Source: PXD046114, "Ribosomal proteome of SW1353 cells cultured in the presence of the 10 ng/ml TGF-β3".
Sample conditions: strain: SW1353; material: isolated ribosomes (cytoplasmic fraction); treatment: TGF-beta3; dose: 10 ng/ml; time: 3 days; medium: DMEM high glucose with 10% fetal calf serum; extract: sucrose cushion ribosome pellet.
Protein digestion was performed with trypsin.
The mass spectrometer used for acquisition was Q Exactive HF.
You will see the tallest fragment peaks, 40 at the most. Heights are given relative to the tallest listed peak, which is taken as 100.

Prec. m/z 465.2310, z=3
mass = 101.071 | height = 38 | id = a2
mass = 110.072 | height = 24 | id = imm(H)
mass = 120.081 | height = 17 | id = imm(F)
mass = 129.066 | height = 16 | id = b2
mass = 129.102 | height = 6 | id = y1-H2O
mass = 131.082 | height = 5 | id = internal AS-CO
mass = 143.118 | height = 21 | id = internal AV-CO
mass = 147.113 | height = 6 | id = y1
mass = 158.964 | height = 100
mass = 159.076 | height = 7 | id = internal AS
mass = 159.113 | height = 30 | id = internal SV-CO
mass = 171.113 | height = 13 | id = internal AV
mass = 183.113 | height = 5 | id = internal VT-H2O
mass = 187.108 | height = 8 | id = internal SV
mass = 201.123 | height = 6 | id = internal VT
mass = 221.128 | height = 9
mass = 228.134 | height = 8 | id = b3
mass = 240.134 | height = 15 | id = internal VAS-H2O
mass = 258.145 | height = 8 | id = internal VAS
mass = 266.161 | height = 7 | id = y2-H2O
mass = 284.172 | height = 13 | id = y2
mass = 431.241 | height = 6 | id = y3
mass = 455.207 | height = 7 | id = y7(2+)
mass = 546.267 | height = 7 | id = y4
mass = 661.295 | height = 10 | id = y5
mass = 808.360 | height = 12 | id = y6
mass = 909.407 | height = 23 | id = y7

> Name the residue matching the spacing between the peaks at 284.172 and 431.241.
With a residue mass of 147.068, phenylalanine (F) matches the gap of 147.069.

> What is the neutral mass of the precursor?
The expression (m/z − 1.00728) × 3 evaluates to 1392.671 Da.

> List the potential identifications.
GAVASVTFDDFHK (99%)